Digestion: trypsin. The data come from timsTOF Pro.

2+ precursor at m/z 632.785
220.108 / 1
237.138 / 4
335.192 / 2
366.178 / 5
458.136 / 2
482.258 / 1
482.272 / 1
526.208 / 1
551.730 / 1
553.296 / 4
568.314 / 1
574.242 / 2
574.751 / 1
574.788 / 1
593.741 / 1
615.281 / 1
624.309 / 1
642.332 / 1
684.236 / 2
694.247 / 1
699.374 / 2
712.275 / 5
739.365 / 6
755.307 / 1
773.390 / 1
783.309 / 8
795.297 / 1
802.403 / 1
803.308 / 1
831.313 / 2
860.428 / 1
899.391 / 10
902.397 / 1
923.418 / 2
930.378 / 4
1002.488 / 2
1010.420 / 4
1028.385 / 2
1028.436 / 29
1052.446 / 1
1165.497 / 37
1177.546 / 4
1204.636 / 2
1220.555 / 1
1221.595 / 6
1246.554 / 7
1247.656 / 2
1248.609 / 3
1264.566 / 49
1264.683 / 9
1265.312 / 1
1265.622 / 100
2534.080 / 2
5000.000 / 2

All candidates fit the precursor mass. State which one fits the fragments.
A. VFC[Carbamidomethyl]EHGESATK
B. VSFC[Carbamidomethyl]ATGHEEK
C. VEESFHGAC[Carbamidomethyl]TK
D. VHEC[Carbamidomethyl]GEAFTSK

VHEC[Carbamidomethyl]GEAFTSK, labeled D. b and y ions with a match: 1 for A, 1 for B, 1 for C and 13 for D.

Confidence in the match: 0.99
Interpreted peaks: 237.14 [b2] | 335.19 [y3] | 366.18 [b3] | 482.26 [y4] | 526.21 [b4] | 553.30 [y5] | 574.24 [y10-H2O(2+)] | 712.28 [b6] | 739.37 [y7] | 783.31 [b7] | 899.39 [y8] | 930.38 [b8] | 1010.42 [y9-H2O] | 1028.44 [y9] | 1165.50 [y10] | 1264.57 [precursor]